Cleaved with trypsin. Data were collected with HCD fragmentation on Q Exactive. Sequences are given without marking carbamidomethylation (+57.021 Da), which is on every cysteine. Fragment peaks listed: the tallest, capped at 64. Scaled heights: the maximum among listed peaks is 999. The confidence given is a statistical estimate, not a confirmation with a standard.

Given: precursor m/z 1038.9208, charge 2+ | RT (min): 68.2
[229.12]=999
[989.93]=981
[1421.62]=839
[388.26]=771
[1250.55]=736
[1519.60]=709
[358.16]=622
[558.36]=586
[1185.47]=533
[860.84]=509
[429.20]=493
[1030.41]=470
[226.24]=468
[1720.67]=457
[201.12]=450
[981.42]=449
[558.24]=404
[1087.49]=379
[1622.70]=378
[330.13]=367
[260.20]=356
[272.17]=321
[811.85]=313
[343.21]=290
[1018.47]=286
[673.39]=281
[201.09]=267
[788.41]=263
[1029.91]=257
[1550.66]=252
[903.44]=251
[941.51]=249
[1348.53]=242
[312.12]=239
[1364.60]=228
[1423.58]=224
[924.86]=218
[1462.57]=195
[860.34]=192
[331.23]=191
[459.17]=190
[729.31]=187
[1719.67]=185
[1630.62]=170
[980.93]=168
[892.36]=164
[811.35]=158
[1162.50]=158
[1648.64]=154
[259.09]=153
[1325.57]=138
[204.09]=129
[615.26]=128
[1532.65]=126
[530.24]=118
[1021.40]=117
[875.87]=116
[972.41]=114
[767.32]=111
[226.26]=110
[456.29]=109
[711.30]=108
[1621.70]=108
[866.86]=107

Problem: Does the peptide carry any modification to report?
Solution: Yes, this peptide carries phosphorylation on S9.

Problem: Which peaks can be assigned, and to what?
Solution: 260.20 [y2 +LK]; 331.23 [y3 +A]; 388.26 [y4 +G]; 558.36 [y6 +GL]; 673.39 [y7 +D]; 788.41 [y8 +D]; 903.44 [y9 +D]; 1018.47 [y10 +D]; 1185.47 [y11 +S[Phospho]]; 1348.53 [y12 +Y]; 1462.57 [y13 +N]; 1519.60 [y14 +G]; 1648.64 [y15 +E]; 1719.67 [y16 +A]; 860.34 [y16(2+)]; 924.86 [y17(2+) +E]; 229.12 [b2 +VE]; 358.16 [b3 +E]; 429.20 [b4 +A]; 558.24 [b5 +E]; 615.26 [b6 +G]; 729.31 [b7 +N]; 892.36 [b8 +Y]; 1087.49 [y11-H3PO4]; 1250.55 [y12-H3PO4]; 1364.60 [y13-H3PO4]; 1421.62 [y14-H3PO4]; 1550.66 [y15-H3PO4]; 1630.62 [y15-H2O]; 1621.70 [y16-H3PO4]; 811.35 [y16-H3PO4(2+)]; 875.87 [y17-H3PO4(2+)]; 201.12 [a2]; 530.24 [a5]; 989.93 [parent-H3PO4(2+)]; 1029.91 [parent-H2O(2+)]; 1030.41 [parent-NH3(2+)]; 201.09 [internal EA]; 259.09 [internal EE]; 312.12 [internal EEA-H2O]; 330.13 [internal EEA]; 459.17 [internal EEAE]

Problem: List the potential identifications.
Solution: VEEAEGNYS[Phospho]DDDDGLGALK
Match confidence: high, 99%

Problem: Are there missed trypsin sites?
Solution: There are none.

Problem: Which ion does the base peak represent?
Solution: m/z 229.12 corresponds to b2, i.e. the first 2 residues (VE), charge 1+.

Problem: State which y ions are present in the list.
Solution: y2, y3, y4, y6, y7, y8, y9, y10, y11, y12, y13, y14, y15, y16 and y17.